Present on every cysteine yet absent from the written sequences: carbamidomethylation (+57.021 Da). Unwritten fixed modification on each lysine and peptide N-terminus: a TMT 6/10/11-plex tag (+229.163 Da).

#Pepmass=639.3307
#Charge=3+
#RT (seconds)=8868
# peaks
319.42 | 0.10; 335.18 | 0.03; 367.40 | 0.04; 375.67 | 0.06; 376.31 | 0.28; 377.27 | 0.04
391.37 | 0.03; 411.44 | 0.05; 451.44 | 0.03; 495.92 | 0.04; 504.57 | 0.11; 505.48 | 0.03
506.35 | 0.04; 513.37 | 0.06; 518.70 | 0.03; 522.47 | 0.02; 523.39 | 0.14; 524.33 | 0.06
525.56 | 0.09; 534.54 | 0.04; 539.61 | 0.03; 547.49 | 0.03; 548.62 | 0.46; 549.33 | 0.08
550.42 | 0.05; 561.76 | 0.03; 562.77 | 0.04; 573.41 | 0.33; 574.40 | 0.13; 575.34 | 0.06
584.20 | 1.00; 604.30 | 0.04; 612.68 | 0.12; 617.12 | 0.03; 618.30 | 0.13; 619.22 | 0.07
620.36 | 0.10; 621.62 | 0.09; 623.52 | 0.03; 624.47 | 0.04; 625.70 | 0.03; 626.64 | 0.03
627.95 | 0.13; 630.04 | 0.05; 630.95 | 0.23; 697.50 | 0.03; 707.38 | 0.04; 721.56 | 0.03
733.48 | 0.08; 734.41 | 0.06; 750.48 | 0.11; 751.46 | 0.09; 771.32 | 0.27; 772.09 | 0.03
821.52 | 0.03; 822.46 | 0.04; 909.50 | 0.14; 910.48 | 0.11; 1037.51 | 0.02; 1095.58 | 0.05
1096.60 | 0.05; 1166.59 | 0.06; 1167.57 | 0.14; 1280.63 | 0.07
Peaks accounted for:
- 319.42: y3(2+)
- 376.31: y1
- 377.27: y1 M+1
- 411.44: y5(2+)
- 504.57: y6(2+)
- 506.35: y2-17
- 523.39: y2
- 524.33: y2 M+1
- 548.62: b6(2+)
- 584.20: b7(2+)
- 618.30: b3
- 619.22: b3 M+1
- 620.36: y3-17
- 697.50: b9(2+)
- 707.38: y9(2+)
- 733.48: y4-17
- 750.48: y4
- 771.32: b10(2+)
- 821.52: y5
- 909.50: b5
- 910.48: b5 M+1
- 1095.58: b6
- 1166.59: b7
Proposed sequence: WSDYQWAINM[+15.9949]K
Reliability: confident, 99%
Molecular formula: C83[13C]8H132N18[15N]2O23S; Calculated monoisotopic mass: 1914.9704 Da; Share of listed intensity explained: 57%; Bonds covered: 8 of 10; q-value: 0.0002; Protein's organism: Homo sapiens; Precursor neutral mass: 1914.970 Da; Stretches of unproven order: W1-S2, Y4-Q5

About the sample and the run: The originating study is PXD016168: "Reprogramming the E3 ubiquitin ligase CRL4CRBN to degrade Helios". Sampled organism(s): Homo sapiens. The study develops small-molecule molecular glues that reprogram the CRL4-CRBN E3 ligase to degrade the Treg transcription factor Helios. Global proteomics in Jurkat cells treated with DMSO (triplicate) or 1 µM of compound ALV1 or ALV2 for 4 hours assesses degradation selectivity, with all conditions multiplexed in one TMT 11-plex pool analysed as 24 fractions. The sample: run type: fraction series; strain: Jurkat; material: cells; health: T-cell acute lymphoblastic leukemia cell line; time: 4 hours; tmt channels: vehicle (DMSO) x3, ALV1 1 µM, ALV2 1 µM; fraction: 22. Enzyme: trypsin. Fragmentation by CID; spectra measured on Orbitrap Fusion Lumos. Fragments were measured at unit resolution, so match them within 0.5 m/z.